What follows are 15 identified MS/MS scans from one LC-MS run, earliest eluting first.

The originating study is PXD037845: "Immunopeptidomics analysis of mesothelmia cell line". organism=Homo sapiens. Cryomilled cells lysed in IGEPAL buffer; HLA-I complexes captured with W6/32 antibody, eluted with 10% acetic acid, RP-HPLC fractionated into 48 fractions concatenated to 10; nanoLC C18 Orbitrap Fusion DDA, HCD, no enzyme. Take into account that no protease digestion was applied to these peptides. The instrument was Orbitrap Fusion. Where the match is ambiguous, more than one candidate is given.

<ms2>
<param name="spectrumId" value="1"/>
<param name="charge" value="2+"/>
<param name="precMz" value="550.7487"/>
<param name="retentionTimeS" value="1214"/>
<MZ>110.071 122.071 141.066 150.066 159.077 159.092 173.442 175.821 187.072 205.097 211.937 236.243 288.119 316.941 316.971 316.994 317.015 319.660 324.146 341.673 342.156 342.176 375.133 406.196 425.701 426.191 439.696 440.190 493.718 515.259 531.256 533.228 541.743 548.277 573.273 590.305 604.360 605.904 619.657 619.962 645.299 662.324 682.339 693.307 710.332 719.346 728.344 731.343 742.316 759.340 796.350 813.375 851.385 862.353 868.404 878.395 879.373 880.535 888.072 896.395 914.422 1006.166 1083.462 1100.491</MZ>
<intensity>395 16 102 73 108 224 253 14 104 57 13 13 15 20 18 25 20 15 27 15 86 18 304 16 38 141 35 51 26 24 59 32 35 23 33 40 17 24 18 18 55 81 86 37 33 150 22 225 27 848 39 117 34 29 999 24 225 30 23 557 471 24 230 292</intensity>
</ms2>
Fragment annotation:
- 205.097: y1+ +W
- 342.156: y2+ +H
- 813.375: y6+
- 914.422: y7+ +T
- 187.072: b2+ +GE
- 288.119: b3+ +T
- 531.256: b5+ +SR
- 645.299: b6+ +N
- 759.340: b7+ +N
- 896.395: b8+ +H
- 324.146: y2-H2O+
- 796.350: y6-NH3+
- 742.316: b7-NH3+
- 878.395: b8-H2O+
- 879.373: b8-NH3+
- 439.696: b8-H2O++
- 440.190: b8-NH3++
- 159.077: a2+
- 731.343: a7+
- 868.404: a8+
- 541.743: parent-H2O++
- 1100.491: parent+
- 110.071: H immonium
- 159.092: W immonium
Rank 1: GETSRNNHW, very high, 99%

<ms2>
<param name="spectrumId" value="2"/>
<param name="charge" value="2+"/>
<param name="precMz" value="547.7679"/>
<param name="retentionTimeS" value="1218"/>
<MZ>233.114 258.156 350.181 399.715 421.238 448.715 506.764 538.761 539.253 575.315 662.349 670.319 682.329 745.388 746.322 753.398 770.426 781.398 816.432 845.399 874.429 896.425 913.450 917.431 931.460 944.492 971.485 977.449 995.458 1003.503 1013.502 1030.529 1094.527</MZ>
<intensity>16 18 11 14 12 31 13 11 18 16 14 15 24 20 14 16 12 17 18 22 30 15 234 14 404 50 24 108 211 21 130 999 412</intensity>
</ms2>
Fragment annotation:
- 233.114: y2+ +DV
- 575.315: y5+ +RSV
- 662.349: y6+ +S
- 977.449: b8+
- 745.388: y7-CH4SO+
- 874.429: y8-CH4SO+
- 746.322: b6-NH3+
- 845.399: b7-NH3+
- 913.450: b8-CH4SO+
- 258.156: a2+
- 538.761: parent-H2O++
- 539.253: parent-NH3++
- 1094.527: parent+
Rank 1: REM[Oxidation]SRSVDV, high, 90%

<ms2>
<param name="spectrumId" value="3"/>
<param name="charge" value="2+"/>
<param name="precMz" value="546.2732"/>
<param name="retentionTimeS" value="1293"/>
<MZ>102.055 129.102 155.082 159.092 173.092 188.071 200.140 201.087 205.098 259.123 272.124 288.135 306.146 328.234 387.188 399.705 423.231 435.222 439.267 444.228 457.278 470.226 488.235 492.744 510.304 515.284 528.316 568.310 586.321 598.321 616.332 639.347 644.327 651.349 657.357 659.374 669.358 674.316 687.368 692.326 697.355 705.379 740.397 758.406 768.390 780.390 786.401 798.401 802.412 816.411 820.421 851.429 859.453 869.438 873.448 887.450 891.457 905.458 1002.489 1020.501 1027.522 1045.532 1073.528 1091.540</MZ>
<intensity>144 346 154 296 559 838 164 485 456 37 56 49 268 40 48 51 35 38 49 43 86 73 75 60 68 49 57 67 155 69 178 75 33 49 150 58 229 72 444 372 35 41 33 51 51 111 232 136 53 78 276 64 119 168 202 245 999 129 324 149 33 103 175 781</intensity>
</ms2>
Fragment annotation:
- 205.098: y1+ +W
- 306.146: y2+ +T
- 692.326: y5+ +KEE
- 820.421: y6+ +K
- 891.457: y7+ +A
- 1020.501: y8+ +E
- 201.087: b2+ +AE
- 272.124: b3+ +A
- 528.316: b5+ +KK
- 657.357: b6+ +E
- 786.401: b7+ +E
- 887.450: b8+ +T
- 444.228: b8++
- 288.135: y2-H2O+
- 674.316: y5-H2O+
- 802.412: y6-H2O+
- 873.448: y7-H2O+
- 1002.489: y8-H2O+
- 510.304: b5-H2O+
- 639.347: b6-H2O+
- 768.390: b7-H2O+
- 869.438: b8-H2O+
- 435.222: b8-H2O++
- 173.092: a2+
- 758.406: a7+
- 859.453: a8+
- 1091.540: parent+
- 200.140: AK internal
- 328.234: AKK internal
- 387.188: KEE internal
- 457.278: EAKK internal
- 488.235: KEET internal
- 515.284: KKEE internal
- 102.055: E immonium
- 159.092: W immonium
Rank 1: AEAKKEETW, very high, 99%

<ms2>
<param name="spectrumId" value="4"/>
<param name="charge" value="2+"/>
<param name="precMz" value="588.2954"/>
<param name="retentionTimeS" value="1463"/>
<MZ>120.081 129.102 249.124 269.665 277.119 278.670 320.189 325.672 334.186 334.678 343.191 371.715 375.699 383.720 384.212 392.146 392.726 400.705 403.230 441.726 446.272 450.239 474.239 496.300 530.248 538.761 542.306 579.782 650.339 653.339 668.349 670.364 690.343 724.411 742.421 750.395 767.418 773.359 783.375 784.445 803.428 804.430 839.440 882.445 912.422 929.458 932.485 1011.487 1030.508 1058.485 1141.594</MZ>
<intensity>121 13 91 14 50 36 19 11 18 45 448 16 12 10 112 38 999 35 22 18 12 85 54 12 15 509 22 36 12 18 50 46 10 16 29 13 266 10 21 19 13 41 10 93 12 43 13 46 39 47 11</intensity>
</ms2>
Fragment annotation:
- 403.230: y3+ +REV
- 784.445: y6+ +PQR
- 392.726: y6++
- 450.239: y7++ +D
- 277.119: b2+ +FE
- 392.146: b3+ +D
- 773.359: b6+ +PQR
- 929.458: b7+ +R
- 542.306: y4-NH3+
- 670.364: y5-NH3+
- 767.418: y6-NH3+
- 383.720: y6-H2O++
- 384.212: y6-NH3++
- 882.445: y7-NH3+
- 441.726: y7-NH3++
- 1011.487: y8-NH3+
- 249.124: a2+
- 579.782: parent-NH3++
- 120.081: F immonium
Rank 1: FEDPQRREV, very high, 99%

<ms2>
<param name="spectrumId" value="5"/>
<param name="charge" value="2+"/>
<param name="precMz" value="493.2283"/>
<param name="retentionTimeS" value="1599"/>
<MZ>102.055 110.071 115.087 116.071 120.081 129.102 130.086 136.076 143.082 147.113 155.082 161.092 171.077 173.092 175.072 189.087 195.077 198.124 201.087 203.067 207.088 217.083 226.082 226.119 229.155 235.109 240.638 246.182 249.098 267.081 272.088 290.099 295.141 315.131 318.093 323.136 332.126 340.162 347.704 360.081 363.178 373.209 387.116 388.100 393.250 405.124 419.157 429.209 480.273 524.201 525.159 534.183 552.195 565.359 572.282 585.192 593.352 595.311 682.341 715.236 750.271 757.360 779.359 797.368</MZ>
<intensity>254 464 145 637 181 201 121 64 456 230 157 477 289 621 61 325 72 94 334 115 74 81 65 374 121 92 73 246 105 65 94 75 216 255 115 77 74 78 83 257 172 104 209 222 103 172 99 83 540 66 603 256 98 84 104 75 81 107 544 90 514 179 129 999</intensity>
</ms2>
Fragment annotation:
- 147.113: y1+ +K
- 246.182: y2+ +V
- 393.250: y3+ +F
- 595.311: y5+ +DS
- 682.341: y6+ +S
- 797.368: y7+ +D
- 189.087: b2+ +ST
- 129.102: y1-H2O+
- 130.086: y1-NH3+
- 229.155: y2-NH3+
- 779.359: y7-H2O+
- 171.077: b2-H2O+
- 161.092: a2+
- 272.088: SDS-H2O internal
- 290.099: SDS internal
- 318.093: DSD internal
- 405.124: DSDS internal
- 120.081: F immonium
Rank 1: STDSDSFVK, very high, 99%

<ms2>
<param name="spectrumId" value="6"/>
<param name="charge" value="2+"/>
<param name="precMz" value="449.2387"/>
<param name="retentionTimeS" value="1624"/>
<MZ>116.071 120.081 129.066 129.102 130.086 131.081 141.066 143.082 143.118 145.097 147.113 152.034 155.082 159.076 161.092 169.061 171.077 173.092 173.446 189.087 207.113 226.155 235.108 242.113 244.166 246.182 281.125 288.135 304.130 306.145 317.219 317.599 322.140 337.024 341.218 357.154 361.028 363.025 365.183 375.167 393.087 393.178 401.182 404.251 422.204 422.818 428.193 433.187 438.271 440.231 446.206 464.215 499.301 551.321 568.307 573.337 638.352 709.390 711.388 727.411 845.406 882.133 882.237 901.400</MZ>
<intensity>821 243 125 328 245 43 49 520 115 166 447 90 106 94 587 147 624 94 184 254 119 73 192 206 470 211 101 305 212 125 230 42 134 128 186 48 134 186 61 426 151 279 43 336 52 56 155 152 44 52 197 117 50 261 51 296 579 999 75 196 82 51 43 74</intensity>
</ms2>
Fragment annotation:
- 147.113: y1+ +K
- 246.182: y2+ +V
- 317.219: y3+ +A
- 404.251: y4+ +S
- 551.321: y5+ +F
- 638.352: y6+ +S
- 709.390: y7+ +A
- 189.087: b2+ +ST
- 129.102: y1-H2O+
- 130.086: y1-NH3+
- 171.077: b2-H2O+
- 242.113: b3-H2O+
- 161.092: a2+
- 440.231: parent-H2O++
- 288.135: ASF-H2O internal
- 304.130: SFS-H2O internal
- 306.145: ASF internal
- 322.140: SFS internal
- 393.178: ASFS internal
- 120.081: F immonium
Rank 1: STASFSAVK, very high, 99%

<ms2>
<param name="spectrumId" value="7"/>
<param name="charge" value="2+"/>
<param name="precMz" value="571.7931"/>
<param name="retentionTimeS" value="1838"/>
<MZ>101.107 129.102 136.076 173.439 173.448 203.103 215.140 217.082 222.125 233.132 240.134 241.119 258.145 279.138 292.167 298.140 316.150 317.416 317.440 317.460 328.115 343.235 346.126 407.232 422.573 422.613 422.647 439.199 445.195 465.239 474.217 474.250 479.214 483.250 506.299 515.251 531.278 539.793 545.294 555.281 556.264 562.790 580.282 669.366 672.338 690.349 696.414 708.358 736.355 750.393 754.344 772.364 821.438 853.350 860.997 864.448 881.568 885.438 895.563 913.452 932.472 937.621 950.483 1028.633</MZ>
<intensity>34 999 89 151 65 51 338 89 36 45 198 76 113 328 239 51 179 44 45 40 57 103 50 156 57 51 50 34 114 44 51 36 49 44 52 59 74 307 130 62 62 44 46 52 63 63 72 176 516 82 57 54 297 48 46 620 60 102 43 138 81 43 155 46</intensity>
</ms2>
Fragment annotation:
- 279.138: y2+ +M[Oxidation]L
- 407.232: y3+ +K
- 669.366: y5+ +VY
- 885.438: y7+ +SE
- 258.145: b2+ +KE
- 474.217: b4+ +SE
- 736.355: b6+ +VY
- 864.448: b7+ +K
- 215.140: y2-CH4SO+
- 343.235: y3-CH4SO+
- 506.299: y4-CH4SO+
- 821.438: y7-CH4SO+
- 950.483: y8-CH4SO+
- 240.134: b2-H2O+
- 241.119: b2-NH3+
- 555.281: b5-H2O+
- 556.264: b5-NH3+
- 101.107: a1+
- 708.358: a6+
- 539.793: parent-CH4SO++
- 562.790: parent-H2O++
- 298.140: SEV-H2O internal
- 316.150: SEV internal
- 328.115: ESE-H2O internal
- 346.126: ESE internal
- 439.199: YKM[Oxidation] internal
- 445.195: ESEV internal
- 479.214: SEVY internal
- 136.076: Y immonium
Rank 1: KESEVYKM[Oxidation]L, very high, 99%

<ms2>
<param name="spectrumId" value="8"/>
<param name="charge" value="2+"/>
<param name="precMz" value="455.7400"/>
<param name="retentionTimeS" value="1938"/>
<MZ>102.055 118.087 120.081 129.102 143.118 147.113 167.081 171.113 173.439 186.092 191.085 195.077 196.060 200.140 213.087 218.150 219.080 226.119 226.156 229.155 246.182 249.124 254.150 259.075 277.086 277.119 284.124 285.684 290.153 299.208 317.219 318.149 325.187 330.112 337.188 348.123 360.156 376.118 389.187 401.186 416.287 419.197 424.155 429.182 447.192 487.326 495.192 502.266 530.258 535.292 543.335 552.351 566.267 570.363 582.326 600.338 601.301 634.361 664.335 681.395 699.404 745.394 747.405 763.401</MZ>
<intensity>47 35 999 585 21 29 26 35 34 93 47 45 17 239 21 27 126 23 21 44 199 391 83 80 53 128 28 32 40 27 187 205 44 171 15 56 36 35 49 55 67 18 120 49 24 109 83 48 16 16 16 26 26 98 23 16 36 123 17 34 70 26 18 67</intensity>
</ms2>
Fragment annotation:
- 118.087: y1+ +V
- 246.182: y2+ +K
- 317.219: y3+ +A
- 416.287: y4+ +V
- 487.326: y5+ +A
- 634.361: y6+ +M[Oxidation]
- 763.401: y7+ +E
- 277.119: b2+ +FE
- 424.155: b3+ +M[Oxidation]
- 495.192: b4+ +A
- 229.155: y2-NH3+
- 299.208: y3-H2O+
- 570.363: y6-CH4SO+
- 699.404: y7-CH4SO+
- 745.394: y7-H2O+
- 360.156: b3-CH4SO+
- 530.258: b5-CH4SO+
- 601.301: b6-CH4SO+
- 249.124: a2+
- 143.118: AV-CO internal
- 171.113: AV internal
- 191.085: M[Oxidation]A-CO internal
- 200.140: AK internal
- 219.080: M[Oxidation]A internal
- 259.075: EM[Oxidation]-H2O internal
- 277.086: EM[Oxidation] internal
- 318.149: M[Oxidation]AV internal
- 330.112: EM[Oxidation]A-H2O internal
- 348.123: EM[Oxidation]A internal
- 389.187: M[Oxidation]AVA internal
- 447.192: EM[Oxidation]AV internal
- 102.055: E immonium
- 120.081: F immonium
Rank 1: FEM[Oxidation]AVAKV, very high, 99%

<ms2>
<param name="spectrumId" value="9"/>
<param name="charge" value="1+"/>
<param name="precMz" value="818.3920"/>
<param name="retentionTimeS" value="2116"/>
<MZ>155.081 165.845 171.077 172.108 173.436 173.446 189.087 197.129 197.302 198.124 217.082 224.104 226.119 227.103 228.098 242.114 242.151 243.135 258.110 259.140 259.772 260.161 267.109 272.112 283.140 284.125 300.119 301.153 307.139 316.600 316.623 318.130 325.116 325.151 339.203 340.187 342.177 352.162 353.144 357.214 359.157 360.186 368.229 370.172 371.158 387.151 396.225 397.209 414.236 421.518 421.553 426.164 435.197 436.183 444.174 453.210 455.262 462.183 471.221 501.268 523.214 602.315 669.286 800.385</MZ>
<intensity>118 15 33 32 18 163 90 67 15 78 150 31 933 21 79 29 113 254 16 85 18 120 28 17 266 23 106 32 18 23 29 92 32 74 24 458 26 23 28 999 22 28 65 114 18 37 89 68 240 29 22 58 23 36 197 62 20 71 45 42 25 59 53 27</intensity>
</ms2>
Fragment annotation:
- 260.161: y2+ +QI
- 357.214: y3+ +P
- 414.236: y4+ +G
- 501.268: y5+ +S
- 602.315: y6+ +T
- 217.082: b2+ +SE
- 318.130: b3+ +T
- 462.183: b5+ +SG
- 242.151: y2-H2O+
- 339.203: y3-H2O+
- 396.225: y4-H2O+
- 397.209: y4-NH3+
- 387.151: b4-H2O+
- 444.174: b5-H2O+
- 669.286: b7-H2O+
- 189.087: a2+
- 800.385: parent-H2O+
- 224.104: SGP-H2O internal
- 242.114: SGP internal
- 283.140: GPQ internal
- 370.172: SGPQ internal
Rank 1: SETSGPQI, very high, 99%

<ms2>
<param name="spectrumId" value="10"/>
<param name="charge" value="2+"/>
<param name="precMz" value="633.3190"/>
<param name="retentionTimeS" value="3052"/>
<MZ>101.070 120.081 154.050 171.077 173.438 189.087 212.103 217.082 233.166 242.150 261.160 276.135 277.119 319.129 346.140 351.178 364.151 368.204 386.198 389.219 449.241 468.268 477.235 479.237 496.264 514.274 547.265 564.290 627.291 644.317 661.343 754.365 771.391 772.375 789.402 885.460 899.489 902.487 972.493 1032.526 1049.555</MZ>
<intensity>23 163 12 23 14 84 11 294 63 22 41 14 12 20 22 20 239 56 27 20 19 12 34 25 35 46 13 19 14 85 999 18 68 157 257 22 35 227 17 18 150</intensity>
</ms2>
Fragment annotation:
- 564.290: y4+
- 661.343: y5+ +P
- 789.402: y6+ +Q
- 902.487: y7+ +L
- 1049.555: y8+ +F
- 217.082: b2+ +SE
- 364.151: b3+ +F
- 477.235: b4+ +L
- 972.493: b8+
- 276.135: y2-H2O+
- 277.119: y2-NH3+
- 547.265: y4-NH3+
- 644.317: y5-NH3+
- 772.375: y6-NH3+
- 885.460: y7-NH3+
- 1032.526: y8-NH3+
- 346.140: b3-H2O+
- 189.087: a2+
- 449.241: a4+
- 212.103: PN internal
- 233.166: FL-CO internal
- 242.150: LQ internal
- 261.160: FL internal
- 368.204: PNR internal
- 389.219: FLQ internal
- 496.264: QPNR internal
- 101.070: Q immonium
- 120.081: F immonium
Rank 1: SEFLQPNRQF, very high, 99%

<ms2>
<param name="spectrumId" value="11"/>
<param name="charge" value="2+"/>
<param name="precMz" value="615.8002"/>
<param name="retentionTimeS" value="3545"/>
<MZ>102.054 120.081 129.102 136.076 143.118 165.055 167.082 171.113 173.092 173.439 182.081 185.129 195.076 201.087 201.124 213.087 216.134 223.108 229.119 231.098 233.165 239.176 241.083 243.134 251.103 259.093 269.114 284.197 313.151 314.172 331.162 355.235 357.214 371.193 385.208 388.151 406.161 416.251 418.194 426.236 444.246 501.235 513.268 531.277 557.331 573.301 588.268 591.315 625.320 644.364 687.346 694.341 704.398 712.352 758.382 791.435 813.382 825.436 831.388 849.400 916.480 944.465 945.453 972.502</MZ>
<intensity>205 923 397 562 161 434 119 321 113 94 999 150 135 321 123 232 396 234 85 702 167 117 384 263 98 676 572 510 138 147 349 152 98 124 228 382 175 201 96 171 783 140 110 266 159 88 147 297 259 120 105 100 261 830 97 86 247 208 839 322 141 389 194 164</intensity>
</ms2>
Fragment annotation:
- 182.081: y1+ +Y
- 269.114: y2+ +S
- 625.320: y5+ +KDI
- 712.352: y6+ +S
- 825.436: y7+ +L
- 972.502: y8+ +F
- 259.093: b2+ +EE
- 406.161: b3+ +F
- 849.400: b7+
- 251.103: y2-H2O+
- 694.341: y6-H2O+
- 241.083: b2-H2O+
- 388.151: b3-H2O+
- 501.235: b4-H2O+
- 588.268: b5-H2O+
- 831.388: b7-H2O+
- 944.465: b8-H2O+
- 945.453: b8-NH3+
- 102.054: a1+
- 231.098: a2+
- 201.124: LS internal
- 216.134: SK internal
- 229.119: DI internal
- 313.151: SKD-H2O internal
- 331.162: SKD internal
- 357.214: KDI internal
- 444.246: LSKD internal
- 120.081: F immonium
- 136.076: Y immonium
Rank 1: EEFLSKDISY, very high, 99%

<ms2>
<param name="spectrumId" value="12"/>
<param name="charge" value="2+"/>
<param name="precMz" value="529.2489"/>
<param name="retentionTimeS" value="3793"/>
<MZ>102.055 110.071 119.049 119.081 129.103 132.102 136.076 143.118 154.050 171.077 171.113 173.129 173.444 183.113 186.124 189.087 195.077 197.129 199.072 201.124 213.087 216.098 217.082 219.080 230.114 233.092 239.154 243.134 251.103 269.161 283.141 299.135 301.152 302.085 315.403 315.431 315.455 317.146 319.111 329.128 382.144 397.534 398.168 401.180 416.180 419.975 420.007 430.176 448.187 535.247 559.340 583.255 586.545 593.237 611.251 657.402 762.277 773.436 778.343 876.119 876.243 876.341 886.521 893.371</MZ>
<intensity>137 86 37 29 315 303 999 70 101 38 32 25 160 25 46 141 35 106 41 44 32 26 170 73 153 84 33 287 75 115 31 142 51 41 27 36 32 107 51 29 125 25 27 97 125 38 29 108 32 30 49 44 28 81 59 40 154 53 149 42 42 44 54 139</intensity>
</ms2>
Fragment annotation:
- 132.102: y1+ +L
- 230.114: b2+ +TQ
- 317.146: b3+ +S
- 448.187: b4+ +M
- 611.251: b5+ +Y
- 243.134: y2-H2O+
- 213.087: b2-NH3+
- 299.135: b3-H2O+
- 430.176: b4-H2O+
- 593.237: b5-H2O+
- 583.255: a5+
- 382.144: SMY internal
- 102.055: E immonium
- 136.076: Y immonium
Rank 1: TQSMYVSEL, very high, 98%

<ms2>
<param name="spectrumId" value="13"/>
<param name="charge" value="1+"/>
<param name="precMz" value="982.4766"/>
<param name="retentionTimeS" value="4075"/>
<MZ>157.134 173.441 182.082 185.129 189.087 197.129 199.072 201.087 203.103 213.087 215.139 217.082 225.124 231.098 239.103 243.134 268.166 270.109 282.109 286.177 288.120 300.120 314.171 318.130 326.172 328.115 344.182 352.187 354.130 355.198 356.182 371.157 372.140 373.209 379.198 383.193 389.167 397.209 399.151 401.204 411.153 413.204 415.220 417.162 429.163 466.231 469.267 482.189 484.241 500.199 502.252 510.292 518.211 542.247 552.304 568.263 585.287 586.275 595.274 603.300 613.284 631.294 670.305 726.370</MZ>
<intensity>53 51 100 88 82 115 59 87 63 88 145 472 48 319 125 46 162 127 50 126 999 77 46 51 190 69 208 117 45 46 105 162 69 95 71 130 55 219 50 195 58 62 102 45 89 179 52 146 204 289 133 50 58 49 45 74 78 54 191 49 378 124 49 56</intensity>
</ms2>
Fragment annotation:
- 182.082: y1+ +Y
- 239.103: y2+ +G
- 352.187: y3+ +L
- 217.082: b2+ +SE
- 288.120: b3+ +A
- 401.204: b4+ +L
- 502.252: b5+ +T
- 631.294: b6+ +E
- 383.193: b4-H2O+
- 484.241: b5-H2O+
- 613.284: b6-H2O+
- 726.370: b7-H2O+
- 189.087: a2+
- 373.209: a4+
- 603.300: a6+
- 268.166: ALT-H2O internal
- 286.177: ALT internal
- 314.171: EAL internal
- 326.172: LTE-H2O internal
- 344.182: LTE internal
- 415.220: EALT internal
Rank 1: SEALTELGY, very high, 99%

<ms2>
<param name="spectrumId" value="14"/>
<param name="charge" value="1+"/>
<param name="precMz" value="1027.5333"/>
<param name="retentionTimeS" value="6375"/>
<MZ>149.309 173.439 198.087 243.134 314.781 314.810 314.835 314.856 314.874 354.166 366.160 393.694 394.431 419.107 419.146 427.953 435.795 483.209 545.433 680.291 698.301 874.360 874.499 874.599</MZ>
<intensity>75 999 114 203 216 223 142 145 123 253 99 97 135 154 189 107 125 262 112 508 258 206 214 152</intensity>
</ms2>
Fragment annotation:
- 354.166: b3+ +[Gln->pyro-Glu]-QEL
- 483.209: b4+ +E
- 698.301: b6+ +QS
- 680.291: b6-H2O+
Rank 1: [Gln->pyro-Glu]-QELEQSLVV, high, 90%

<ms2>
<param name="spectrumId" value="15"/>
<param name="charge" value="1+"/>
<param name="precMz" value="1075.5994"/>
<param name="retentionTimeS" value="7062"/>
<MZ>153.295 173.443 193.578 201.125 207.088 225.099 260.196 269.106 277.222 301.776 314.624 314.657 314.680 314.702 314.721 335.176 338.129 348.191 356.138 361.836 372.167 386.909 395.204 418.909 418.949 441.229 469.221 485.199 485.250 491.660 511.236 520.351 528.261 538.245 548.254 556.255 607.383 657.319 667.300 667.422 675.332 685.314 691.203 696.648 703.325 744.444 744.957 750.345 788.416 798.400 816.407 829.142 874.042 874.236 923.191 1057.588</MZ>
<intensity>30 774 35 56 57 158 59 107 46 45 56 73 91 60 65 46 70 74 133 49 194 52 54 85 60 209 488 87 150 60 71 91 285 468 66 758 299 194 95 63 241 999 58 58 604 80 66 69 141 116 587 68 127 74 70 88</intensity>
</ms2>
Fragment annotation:
- 260.196: y2+ +LK
- 520.351: y4+ +FI
- 607.383: y5+ +S
- 744.444: y6+ +H
- 201.125: b2+ +SL
- 469.221: b4+ +MH
- 556.255: b5+ +S
- 703.325: b6+ +F
- 816.407: b7+ +I
- 538.245: b5-H2O+
- 685.314: b6-H2O+
- 798.400: b7-H2O+
- 441.229: a4+
- 528.261: a5+
- 675.332: a6+
- 788.416: a7+
- 1057.588: parent-H2O+
- 207.088: HS-H2O internal
- 225.099: HS internal
- 269.106: MH internal
- 338.129: MHS-H2O internal
- 348.191: SFI internal
- 356.138: MHS internal
- 372.167: HSF internal
- 485.250: HSFI internal
Rank 1: SLMHSFILK, very high, 99%